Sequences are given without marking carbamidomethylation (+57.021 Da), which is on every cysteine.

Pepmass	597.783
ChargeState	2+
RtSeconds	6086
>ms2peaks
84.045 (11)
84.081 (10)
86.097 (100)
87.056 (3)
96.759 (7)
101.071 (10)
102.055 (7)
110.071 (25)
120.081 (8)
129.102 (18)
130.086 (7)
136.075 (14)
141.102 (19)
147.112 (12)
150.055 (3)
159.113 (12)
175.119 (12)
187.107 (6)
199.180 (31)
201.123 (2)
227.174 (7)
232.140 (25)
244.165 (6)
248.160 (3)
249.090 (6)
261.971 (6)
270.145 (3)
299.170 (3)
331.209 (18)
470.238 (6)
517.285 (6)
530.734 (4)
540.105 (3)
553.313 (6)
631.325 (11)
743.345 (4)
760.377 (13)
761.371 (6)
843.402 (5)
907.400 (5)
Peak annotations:
175.119,y1+
232.140,y2+
331.209,y3+
517.285,y4+
631.325,y5+
760.377,y6+
907.400,y7+
187.107,b2+
743.345,y6-NH3+
270.145,b3-H2O+
159.113,a2+
84.045,imm(E-H2O)
87.056,imm(N)
102.055,imm(E)
Top candidate: VSTM[+15.9949]ENWVGR [secure, 99%]
Molecular formula: C50H79N15O17S; Monoisotopic mass: 1193.5499 Da; Cleavages seen: 8 of 9; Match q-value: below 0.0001; Protein match: Dyp-type peroxidase (TRIADDRAFT_20245, B3RLX2); Residues: 184-193; Order not fixed by the main ion series: V1-S2

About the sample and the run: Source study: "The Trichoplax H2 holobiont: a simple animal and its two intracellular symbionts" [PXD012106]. Taxon: Trichoplax sp. H2. Protease used: trypsin. The mass spectrometer used was Q Exactive, with HCD as the fragmentation method.